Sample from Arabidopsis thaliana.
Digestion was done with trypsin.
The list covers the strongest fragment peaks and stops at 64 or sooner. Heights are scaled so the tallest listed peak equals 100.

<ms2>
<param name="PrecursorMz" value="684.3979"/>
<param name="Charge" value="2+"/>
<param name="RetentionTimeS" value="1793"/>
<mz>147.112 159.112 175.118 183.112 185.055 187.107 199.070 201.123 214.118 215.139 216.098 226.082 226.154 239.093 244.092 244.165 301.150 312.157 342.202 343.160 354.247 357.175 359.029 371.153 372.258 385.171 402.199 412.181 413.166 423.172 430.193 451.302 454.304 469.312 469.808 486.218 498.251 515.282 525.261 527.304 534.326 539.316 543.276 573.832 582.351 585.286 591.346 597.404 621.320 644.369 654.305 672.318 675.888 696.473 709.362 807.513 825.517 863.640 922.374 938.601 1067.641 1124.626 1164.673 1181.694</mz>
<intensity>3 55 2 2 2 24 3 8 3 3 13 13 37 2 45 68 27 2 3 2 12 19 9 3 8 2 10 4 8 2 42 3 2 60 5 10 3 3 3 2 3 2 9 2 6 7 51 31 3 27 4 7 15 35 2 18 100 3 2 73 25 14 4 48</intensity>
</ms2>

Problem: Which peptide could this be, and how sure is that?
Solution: SVNEIEVKPKPK (prob. 0.99)

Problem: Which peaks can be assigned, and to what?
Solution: 147.112 -> y1 | 159.112 -> a2 | 187.107 -> b2 | 214.118 -> int VN | 216.098 -> int NE-CO | 226.082 -> int NE-H2O | 226.154 -> y2-H2O | 244.092 -> int NE | 244.165 -> y2 | 301.150 -> b3 | 342.202 -> int IEV | 343.160 -> int VNE | 354.247 -> y3-H2O | 357.175 -> int NEI | 372.258 -> y3 | 402.199 -> a4 | 412.181 -> b4-H2O | 413.166 -> b4-NH3 | 430.193 -> b4 | 451.302 -> y4-H2O | 469.312 -> y4 | 469.808 -> y8²⁺ | 486.218 -> int NEIE | 515.282 -> a5 | 525.261 -> b5-H2O | 534.326 -> y9²⁺ | 543.276 -> b5 | 591.346 -> y10²⁺ | 597.404 -> y5 | 654.305 -> b6-H2O | 672.318 -> b6 | 675.888 -> precursor-NH3²⁺ | 696.473 -> y6 | 807.513 -> y7-H2O | 825.517 -> y7 | 938.601 -> y8 | 1067.641 -> y9 | 1124.626 -> b10 | 1181.694 -> y10

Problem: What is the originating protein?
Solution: Mitotic checkpoint protein BUB3.1 (BUB3.1, Q9LJN8), residues 322 to 333 (other genes whose proteins hold it: 2).

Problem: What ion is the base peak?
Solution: You are looking at y7 at m/z 825.517, which corresponds to the last 7 residues (EVKPKPK), charge 1+.